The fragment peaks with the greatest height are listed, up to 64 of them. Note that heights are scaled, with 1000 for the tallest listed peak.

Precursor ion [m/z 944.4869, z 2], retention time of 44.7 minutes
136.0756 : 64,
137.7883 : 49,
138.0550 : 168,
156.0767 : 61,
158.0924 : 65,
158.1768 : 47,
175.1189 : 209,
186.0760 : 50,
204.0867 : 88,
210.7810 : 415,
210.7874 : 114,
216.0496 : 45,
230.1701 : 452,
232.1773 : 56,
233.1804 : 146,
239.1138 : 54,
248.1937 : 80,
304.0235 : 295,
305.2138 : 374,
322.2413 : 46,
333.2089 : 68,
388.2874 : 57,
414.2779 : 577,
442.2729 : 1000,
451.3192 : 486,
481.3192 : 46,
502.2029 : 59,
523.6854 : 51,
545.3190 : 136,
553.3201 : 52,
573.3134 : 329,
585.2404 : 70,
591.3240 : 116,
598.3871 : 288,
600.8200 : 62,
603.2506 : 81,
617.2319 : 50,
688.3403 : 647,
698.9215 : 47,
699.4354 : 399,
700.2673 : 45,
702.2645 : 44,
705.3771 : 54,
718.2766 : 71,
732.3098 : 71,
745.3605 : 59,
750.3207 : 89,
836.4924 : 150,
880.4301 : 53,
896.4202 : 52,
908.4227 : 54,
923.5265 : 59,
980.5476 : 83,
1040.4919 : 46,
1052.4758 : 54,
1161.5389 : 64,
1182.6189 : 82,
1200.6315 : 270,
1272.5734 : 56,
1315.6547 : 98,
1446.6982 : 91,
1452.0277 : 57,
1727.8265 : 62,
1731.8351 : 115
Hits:
- [+304.2071]-HMN[+0.9840]GYGSHTFK[+304.2071] | very high
Modified residues: a TMTpro tag on the N-terminus, deamidation on N3 and a TMTpro tag on K11 | Elemental formula: C72[13C]14H128N18[15N]4O23S | Calculated mass: 1886.9594 Da | Explained intensity: 59% | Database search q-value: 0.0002
Peak identities: {"136.08": "imm Y", "239.11": "int. HT", "305.21": "tag ion", "414.28": "a1", "442.27": "b1", "451.32": "y1", "545.32": "a2", "573.31": "b2", "598.39": "y2", "600.82": "y8++", "688.34": "b3", "699.44": "y3", "745.36": "b4", "836.49": "y4", "880.43": "a5", "908.42": "b5", "923.53": "y5", "980.55": "y6", "1052.48": "b7", "1182.62": "y8-H2O", "1200.63": "y8", "1272.57": "b9-H2O", "1315.65": "y9", "1446.70": "y10"}

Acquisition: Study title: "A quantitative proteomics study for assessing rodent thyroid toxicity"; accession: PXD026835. In terms of species, the sample is from Rattus norvegicus. Recorded for this sample: strain: Wistar (RjHan:WI), male; material: liver; fraction: 2. Protease: trypsin. The spectra come from Q Exactive HF, and fragmentation was by HCD.